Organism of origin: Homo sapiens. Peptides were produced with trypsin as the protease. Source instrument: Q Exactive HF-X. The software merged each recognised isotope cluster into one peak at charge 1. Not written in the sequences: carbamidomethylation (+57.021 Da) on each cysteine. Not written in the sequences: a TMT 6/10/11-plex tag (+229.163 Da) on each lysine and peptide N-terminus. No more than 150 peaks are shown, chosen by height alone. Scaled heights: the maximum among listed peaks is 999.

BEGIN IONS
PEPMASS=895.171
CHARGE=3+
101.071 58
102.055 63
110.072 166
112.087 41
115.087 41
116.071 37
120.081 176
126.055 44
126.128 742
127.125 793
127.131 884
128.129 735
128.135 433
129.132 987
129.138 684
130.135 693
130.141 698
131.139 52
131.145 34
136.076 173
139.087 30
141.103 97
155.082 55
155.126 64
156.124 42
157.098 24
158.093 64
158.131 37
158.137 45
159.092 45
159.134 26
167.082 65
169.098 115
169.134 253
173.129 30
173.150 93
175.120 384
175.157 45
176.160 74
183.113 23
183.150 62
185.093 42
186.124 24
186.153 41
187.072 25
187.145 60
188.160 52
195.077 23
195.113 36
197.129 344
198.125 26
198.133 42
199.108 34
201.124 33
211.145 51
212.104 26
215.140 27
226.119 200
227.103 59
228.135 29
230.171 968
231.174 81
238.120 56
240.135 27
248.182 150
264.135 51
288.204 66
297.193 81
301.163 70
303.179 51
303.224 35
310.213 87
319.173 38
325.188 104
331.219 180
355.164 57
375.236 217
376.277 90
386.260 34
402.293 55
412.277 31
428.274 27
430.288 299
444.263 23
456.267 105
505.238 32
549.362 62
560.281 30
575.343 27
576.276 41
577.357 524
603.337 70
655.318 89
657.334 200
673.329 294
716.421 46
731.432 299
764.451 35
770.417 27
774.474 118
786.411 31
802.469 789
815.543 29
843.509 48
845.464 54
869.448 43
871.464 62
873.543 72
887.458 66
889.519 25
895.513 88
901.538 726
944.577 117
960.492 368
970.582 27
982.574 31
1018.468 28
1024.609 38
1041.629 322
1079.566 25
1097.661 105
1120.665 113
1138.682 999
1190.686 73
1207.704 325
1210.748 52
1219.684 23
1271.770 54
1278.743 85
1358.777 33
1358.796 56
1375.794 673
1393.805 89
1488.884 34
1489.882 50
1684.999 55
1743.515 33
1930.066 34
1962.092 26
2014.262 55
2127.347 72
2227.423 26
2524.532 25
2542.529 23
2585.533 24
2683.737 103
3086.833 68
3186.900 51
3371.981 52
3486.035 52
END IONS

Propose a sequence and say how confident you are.
TVFPGAVPVLPAS(ph)PPPKDSLR (0.99)

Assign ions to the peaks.
y8 1138.682
reporter ion 129.132
tag ion 230.171
reporter ion 127.131
reporter ion 127.125
b6 802.469
reporter ion 126.128
reporter ion 128.129
b7 901.538
reporter ion 130.141
reporter ion 130.135
reporter ion 129.138
y11-H3PO4 1375.794
b3 577.357
reporter ion 128.135
y1 175.120
internal VP 197.129
y9-H3PO4 1207.704
y7 1041.629
b2 430.288
b5 731.432
internal VP-CO 169.134
y3 375.236
internal PGA 226.119
b1 331.219
immonium F 120.081
a6 774.474
y6 944.577
internal PA 169.098
y8-H2O 1120.665
b9 1097.661
internal PGAV 325.188
internal PA-CO 141.103
internal PVL 310.213
y10-H3PO4 1278.743
tag ion M+1 231.174
a7 873.543
y2 288.204
y1-NH3 158.093
internal LP-CO 183.150
a3 549.362
a2 402.293
y14-H3PO4 1684.999
internal PG 155.082
b10 1210.748
reporter ion 131.139
internal LP 211.145
y12-H3PO4 M+1 1489.882
internal VP M+1 198.133
immonium R-NH3 112.087
y7-NH3 1024.609
internal PP 195.113
a1 303.224
internal PPPKD 764.451
reporter ion 131.145
y12-H3PO4 1488.884
internal SL 201.124
b2-H2O 412.277
internal SL-CO 173.129
internal GAV 228.135
internal SL-H2O 183.113

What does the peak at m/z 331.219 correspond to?
You are looking at b1 at m/z 331.219, which corresponds to the first residue (T), charge 1+.

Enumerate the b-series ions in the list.
b1, b2, b3, b5, b6, b7, b9 and b10.